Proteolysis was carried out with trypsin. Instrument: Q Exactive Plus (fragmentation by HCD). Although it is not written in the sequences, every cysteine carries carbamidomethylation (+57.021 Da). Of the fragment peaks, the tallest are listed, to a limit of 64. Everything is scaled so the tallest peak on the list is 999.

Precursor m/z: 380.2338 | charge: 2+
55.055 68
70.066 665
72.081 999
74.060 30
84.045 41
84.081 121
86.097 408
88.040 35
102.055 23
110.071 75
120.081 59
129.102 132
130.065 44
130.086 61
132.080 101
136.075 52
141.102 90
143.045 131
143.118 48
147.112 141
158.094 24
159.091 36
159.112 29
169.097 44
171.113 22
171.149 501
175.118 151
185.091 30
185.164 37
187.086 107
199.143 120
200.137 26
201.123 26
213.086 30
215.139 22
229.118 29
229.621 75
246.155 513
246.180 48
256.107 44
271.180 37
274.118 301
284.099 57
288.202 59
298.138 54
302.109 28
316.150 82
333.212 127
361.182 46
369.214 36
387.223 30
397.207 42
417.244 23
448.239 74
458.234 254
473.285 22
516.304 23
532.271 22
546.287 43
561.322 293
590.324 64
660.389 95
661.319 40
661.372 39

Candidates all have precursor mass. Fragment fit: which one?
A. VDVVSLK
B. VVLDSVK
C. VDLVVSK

The peptide is VVLDSVK (B). b and y ions matched: 2 for A, 7 for B and 3 for C.

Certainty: near certain
Peak identities:
147.112,y1+
246.180,y2+
333.212,y3+
448.239,y4+
561.322,y5+
660.389,y6+
199.143,b2+
129.102,y1-H2O+
130.086,y1-NH3+
171.149,a2+
201.123,LD-CO internal
229.118,LD internal
298.138,LDS-H2O internal
316.150,LDS internal
72.081,imm(V)
84.081,imm(K-NH3)
86.097,imm(L/I)
88.040,imm(D)